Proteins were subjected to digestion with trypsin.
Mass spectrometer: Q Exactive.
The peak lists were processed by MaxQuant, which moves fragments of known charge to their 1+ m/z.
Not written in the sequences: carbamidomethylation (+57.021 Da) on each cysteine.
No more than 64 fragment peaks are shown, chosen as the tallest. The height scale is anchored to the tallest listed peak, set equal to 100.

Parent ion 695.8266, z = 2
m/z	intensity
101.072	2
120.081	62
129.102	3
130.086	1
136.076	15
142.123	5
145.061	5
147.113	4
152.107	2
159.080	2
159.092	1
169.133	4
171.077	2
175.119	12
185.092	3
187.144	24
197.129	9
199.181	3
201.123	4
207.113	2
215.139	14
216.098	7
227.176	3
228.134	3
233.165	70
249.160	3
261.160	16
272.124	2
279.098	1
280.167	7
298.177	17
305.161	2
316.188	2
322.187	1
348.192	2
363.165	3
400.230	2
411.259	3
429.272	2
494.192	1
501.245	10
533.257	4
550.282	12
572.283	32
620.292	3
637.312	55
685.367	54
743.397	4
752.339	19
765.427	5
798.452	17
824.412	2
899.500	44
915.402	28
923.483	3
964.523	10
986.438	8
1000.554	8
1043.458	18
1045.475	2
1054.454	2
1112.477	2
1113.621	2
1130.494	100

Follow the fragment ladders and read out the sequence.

The 2+ precursor at m/z 695.8266 corresponds to a neutral mass of 1389.639 Da.

From the C-terminus, the y series, with water plus one proton (19.018) as its origin:
y1 175.119: +156.101 = R
y2 322.187: +147.068 = F
y4 550.282: +228.095 = a gap that could be D + L/I, or E + V, or M + P, or N + N
y5 637.312: +87.030 = S
y6 752.339: +115.027 = D
y7 915.402: +163.063 = Y
y8 986.438: +71.036 = A
y9 1043.458: +57.020 = G
y10 1130.494: +87.036 = S
Final y -> MH+: 260.15 = a gap that could be F + L/I

b ions read from the N-terminal end; the starting point is a proton (1.007):
b2 261.160: +260.153 = a gap that could be F + L/I
b3 348.192: +87.032 = S

Combined: {260.153}SGAYDS{228.095}FR. These steps give only the mass of each gap.

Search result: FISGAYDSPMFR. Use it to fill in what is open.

Gap 260.153 -> FI (260.152)
Gap 228.095 -> PM (228.093)
Whole peptide: calculated 1389.639 Da, measured 1389.639.

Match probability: 99%
Fragment assignments: y10 = 1130.494, a2 = 233.165, Imm-F = 120.081, y5 = 637.312, y7 = 915.402, y6 = 752.339, y9 = 1043.458, b2 = 261.160, Imm-Y = 136.076, y4 = 550.282, y1 = 175.119, y8 = 986.438, int SGA = 216.098, int SG = 145.061, y4-NH3 = 533.257, int IS = 201.123, y5-NH3 = 620.292, int SP = 185.092, y2-NH3 = 305.161, y10-H2O = 1112.477, b3 = 348.192, y2 = 322.187, int YD = 279.098